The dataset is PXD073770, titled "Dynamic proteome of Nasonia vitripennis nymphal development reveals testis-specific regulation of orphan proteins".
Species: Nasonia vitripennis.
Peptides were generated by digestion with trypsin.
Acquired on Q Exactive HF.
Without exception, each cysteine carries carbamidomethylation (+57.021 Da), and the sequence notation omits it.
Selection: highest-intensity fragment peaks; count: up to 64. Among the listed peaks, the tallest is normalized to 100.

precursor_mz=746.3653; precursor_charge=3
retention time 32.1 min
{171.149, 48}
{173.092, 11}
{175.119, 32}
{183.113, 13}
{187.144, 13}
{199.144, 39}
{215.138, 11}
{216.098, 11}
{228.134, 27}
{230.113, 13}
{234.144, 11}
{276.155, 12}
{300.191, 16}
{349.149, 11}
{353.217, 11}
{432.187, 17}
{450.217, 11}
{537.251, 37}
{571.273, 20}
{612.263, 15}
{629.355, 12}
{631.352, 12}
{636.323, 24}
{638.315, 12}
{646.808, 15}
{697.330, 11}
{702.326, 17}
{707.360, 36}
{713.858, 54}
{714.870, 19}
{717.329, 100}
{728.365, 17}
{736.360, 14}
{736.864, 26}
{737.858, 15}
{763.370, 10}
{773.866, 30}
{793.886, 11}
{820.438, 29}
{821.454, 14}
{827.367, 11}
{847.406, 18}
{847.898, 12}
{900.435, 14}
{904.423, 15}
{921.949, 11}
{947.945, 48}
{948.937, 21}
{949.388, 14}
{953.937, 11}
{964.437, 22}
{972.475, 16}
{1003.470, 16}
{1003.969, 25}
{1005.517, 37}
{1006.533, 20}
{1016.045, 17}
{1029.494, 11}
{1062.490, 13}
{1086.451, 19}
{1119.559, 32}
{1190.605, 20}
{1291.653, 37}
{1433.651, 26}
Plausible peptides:
1. ITQSNFIPLHHNQSSNEDR, 0.90
Theoretical neutral mass: 2236.0621 Da
Share of listed intensity explained: 32%
Neutral mass: 2236.074 Da
Order taken from the database: P8-L9, N12-D18
Fragment assignments:
y1 175.119
a2 187.144
b2 215.138
internal SNF 349.149
y10^2 612.263
b11-17^2 636.323
y12^2 717.329
y13^2 773.866
y14^2 847.406
y15^2 904.423
y16^2 947.945
y8 949.388
y17-17^2 1003.470
y17-17^2 isotope 1003.969
y18^2 1062.490
y9 1086.451
y12 1433.651
Looks chimeric with: VVTANGQLAVSSESK [z=2] - b2 199.144, y2 234.144, b3 300.191, y4 450.217, y5 537.251, y7 707.360, y8 820.438, y10 1005.517, y11 1119.559, y12 1190.605, y13 1291.653